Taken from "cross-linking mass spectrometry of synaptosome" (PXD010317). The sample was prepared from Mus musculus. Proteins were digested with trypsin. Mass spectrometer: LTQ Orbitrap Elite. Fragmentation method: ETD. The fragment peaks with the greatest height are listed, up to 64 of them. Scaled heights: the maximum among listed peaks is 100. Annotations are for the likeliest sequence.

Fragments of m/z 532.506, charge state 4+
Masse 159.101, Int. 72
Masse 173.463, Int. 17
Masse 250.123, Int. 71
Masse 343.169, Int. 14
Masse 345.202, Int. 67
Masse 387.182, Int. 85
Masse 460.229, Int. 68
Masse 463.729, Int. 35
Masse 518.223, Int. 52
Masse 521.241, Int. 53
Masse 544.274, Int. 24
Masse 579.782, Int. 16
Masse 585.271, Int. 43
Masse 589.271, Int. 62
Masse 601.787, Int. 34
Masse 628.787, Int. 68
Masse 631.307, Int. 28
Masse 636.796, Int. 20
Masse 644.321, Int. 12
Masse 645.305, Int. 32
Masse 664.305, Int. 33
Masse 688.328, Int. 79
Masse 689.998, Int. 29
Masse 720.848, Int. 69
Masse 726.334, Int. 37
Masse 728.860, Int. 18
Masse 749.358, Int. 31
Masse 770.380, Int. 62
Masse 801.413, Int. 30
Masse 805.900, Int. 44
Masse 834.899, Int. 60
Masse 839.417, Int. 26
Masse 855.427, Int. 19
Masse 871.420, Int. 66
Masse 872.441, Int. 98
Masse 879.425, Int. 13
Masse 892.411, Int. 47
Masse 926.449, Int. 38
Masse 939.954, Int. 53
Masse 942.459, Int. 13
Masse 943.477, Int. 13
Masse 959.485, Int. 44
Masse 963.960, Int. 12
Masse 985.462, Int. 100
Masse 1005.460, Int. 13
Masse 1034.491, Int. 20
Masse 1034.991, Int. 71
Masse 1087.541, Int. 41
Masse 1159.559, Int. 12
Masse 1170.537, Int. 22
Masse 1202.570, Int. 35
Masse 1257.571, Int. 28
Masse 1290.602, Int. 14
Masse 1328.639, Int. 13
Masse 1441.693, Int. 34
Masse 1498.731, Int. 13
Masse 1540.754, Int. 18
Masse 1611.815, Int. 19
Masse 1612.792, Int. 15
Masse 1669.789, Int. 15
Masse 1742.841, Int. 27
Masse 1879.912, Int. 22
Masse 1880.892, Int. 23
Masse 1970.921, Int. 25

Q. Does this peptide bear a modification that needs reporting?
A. No modifications to list.

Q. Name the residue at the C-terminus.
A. Arginine [R].

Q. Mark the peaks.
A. 985.462 (c18++), 387.182 (c3), 688.328 (c6), 159.101 (z1), 250.123 (c2), 720.848 (z13++), 460.229 (z4), 628.787 (z11++), 345.202 (z3), 871.420 (z16++), 589.271 (z5), 770.380 (c14++), 834.899 (c15++), 939.954 (z17++), 521.241 (z9++), 518.223 (c4), 892.411 (c16++), 959.485 (c9), 805.900 (z15++), 585.271 (z10++), 1087.541 (c10), 926.449 (z8), 726.334 (z6), 463.729 (z8++), 1202.570 (c11), 601.787 (c11++), 1441.693 (z13+H), 664.305 (z12++), 645.305 (c12++), 749.358 (z14++), 801.413 (c7), 631.307 (c5), 1257.571 (z11+H), 1742.841 (z16+H), 839.417 (z7), 544.274 (c10++), 1170.537 (z10+H), 1879.912 (z17+H)

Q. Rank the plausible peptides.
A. TMHMLGLASQDSLHEDSVR (prob. 0.99)

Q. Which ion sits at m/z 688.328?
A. m/z 688.328, ion c6, the first 6 residues (TMHMLG), charge 1+.

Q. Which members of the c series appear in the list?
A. c2, c3, c4, c5, c6, c7, c9, c10, c11, c12, c14, c15, c16 and c18.

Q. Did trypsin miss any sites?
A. None.

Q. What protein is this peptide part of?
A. Palmitoyltransferase ZDHHC14 (Zdhhc14, Q8BQQ1), residues 463 to 481.